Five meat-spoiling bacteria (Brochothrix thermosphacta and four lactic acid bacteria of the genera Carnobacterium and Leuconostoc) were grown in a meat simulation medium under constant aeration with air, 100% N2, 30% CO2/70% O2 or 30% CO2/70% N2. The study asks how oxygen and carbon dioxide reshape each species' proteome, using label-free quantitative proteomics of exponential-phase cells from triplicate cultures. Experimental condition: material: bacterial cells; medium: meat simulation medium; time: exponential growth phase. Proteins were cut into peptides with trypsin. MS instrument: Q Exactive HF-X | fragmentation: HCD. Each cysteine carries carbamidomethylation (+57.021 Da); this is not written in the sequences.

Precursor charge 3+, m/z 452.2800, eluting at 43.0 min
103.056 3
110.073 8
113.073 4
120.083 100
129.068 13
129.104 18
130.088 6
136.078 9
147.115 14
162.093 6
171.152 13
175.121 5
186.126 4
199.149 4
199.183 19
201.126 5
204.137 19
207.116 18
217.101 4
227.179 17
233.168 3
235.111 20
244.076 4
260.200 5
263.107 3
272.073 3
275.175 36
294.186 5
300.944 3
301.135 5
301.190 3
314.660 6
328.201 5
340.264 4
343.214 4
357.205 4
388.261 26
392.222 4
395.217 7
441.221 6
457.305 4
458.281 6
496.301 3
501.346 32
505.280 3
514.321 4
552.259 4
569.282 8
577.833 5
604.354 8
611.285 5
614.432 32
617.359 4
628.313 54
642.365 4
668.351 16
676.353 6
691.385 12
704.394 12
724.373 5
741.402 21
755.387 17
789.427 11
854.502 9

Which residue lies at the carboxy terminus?
The residue is lysine (K).

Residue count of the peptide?
The peptide has 13 residues.

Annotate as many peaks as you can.
147.115: y1, 204.137: y2, 275.175: y3, 388.261: y4, 501.346: y5, 614.432: y6, 514.321: y10^2, 343.214: y10^3, 328.201: b3, 628.313: b6, 314.660: b6^2, 741.402: b7, 129.104: y1-H2O, 130.088: y1-NH3, 186.126: y2-H2O, 611.285: b6-NH3, 724.373: b7-NH3, 340.264: internal-IIL

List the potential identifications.
1) KAQANDIILIAGK, 0.99